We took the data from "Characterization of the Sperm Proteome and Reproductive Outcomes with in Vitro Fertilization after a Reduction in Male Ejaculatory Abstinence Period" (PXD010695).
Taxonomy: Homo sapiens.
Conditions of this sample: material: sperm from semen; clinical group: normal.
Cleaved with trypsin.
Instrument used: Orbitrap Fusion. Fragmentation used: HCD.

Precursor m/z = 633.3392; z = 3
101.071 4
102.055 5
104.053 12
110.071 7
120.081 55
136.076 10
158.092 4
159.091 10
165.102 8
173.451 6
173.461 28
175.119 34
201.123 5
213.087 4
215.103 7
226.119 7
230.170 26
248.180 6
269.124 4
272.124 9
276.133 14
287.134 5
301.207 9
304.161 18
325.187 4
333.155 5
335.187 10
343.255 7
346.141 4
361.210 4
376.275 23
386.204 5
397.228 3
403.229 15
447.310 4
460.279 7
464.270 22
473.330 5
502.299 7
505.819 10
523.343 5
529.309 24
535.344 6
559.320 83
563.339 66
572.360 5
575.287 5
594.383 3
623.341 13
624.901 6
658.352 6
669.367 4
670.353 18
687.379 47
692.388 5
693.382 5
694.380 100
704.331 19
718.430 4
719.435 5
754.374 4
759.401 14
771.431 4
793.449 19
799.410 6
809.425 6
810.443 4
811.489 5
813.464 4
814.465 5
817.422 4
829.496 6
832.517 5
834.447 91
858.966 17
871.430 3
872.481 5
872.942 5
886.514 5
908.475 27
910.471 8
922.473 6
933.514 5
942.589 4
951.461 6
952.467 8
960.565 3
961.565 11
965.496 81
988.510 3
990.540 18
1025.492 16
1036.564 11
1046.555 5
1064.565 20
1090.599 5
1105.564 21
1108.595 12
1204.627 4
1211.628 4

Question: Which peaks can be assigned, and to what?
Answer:
694.380	b4
834.447	y7
559.320	y5
965.496	b7
563.339	b3
120.081	imm F
687.379	y6
175.119	y1
908.475	b6
230.170	intact tag
464.270	b2
1105.564	y10
1064.565	b8
793.449	b5
990.540	y9
670.353	y6-NH3
304.161	y2
403.229	y3
276.133	internal FQ
104.053	imm M
1036.564	a8
335.187	y6-H2O 2+
136.076	imm Y
301.207	b1
272.124	internal VDG
215.103	internal VD
502.299	y4
799.410	y14 2+
535.344	a3
102.055	imm E
933.514	y8
386.204	y3-NH3
287.134	y2-NH3
333.155	internal FQG
1046.555	b8-H2O
158.092	y1-NH3
669.367	y6-H2O
817.422	y7-NH3
101.071	imm Q
1211.628	b9
1204.627	y11
346.141	internal MVD

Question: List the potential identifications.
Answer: [TMT6plex]-AYVMVDGVFQGVVER
Estimated confidence: confident

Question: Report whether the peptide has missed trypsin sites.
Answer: None present.

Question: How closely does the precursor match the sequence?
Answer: m/z (calc) = 633.3396; error = -0.7 ppm.